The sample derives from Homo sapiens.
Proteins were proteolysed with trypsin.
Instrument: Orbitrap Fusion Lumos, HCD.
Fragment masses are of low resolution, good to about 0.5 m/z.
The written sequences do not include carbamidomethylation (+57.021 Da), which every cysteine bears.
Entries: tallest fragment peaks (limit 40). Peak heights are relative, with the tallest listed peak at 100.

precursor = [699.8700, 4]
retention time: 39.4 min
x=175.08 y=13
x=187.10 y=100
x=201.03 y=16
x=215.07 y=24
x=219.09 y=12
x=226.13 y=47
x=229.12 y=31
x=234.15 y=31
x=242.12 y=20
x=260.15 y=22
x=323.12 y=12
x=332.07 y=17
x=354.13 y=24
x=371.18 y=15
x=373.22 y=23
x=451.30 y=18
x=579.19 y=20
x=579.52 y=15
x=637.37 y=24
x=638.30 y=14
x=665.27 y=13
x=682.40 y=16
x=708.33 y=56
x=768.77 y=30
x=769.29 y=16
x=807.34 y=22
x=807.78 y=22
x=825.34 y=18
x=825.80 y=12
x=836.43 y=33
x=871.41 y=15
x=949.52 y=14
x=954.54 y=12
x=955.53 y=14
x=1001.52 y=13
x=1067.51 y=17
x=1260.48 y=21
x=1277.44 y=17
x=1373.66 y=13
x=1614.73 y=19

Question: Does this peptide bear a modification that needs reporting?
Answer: The answer is no.

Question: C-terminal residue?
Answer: Arginine, symbol R.

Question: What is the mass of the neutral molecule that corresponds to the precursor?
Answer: In daltons, 2795.451, from (m/z − 1.00728) × 4.

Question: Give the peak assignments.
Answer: 708.33 y6, 226.13 y3++, 836.43 y7, 354.13 b3-NH3, 637.37 y5, 807.34 y13++, 242.12 b2, 451.30 y3, 825.34 b7-H2O, 871.41 y14++, 371.18 b3, 949.52 y8, 175.08 y1, 825.80 b21+++

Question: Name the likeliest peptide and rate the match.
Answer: LKEDQQTVLKPQFYEIKAGEEFR - 99%